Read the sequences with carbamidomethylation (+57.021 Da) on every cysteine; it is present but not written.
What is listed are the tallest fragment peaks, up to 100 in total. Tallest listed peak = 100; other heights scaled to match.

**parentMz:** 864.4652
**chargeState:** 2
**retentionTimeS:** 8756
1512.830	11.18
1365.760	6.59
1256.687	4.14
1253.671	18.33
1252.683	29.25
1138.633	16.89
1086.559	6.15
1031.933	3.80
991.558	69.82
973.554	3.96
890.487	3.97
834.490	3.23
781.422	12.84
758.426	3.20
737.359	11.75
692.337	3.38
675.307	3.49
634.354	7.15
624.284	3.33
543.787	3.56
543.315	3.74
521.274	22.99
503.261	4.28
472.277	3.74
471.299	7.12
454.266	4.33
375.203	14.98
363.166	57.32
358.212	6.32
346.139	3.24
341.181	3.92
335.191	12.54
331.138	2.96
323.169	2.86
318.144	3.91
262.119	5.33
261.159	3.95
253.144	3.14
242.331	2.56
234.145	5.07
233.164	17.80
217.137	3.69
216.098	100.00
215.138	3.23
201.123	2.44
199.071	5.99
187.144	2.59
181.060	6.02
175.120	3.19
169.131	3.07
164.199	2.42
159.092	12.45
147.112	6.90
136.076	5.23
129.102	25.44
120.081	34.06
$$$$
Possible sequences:
1) SQFINFPIFLWTSK | 99%
Modified residues: none | Explained intensity: 82% | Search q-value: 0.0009 | Termini: one end was not made by the enzyme
Annotation:
y1: 147.112
y2: 234.145
y3: 335.191
y4: 521.274
y5: 634.354
y6: 781.422
y8: 991.558
y9: 1138.633
y10: 1252.683
y11: 1365.760
y12: 1512.830
b2: 216.098
b3: 363.166
b6: 737.359
y1-H2O: 129.102
y4-H2O: 503.261
y8-H2O: 973.554
b2-NH3: 199.071
b3-NH3: 346.139
FI-CO internal: 233.164
FI internal: 261.159
NF internal: 262.119
FPI internal: 358.212
FIN internal: 375.203
PIFL internal: 471.299
PIFLWT internal: 758.426
F immonium: 120.081
W immonium: 159.092

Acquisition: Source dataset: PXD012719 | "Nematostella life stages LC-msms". The sample was taken from Nematostella vectensis. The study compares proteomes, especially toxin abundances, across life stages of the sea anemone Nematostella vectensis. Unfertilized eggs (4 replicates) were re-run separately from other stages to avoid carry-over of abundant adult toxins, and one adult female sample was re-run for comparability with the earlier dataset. Peptides were produced with trypsin as the protease. Data were collected with HCD fragmentation on Q Exactive.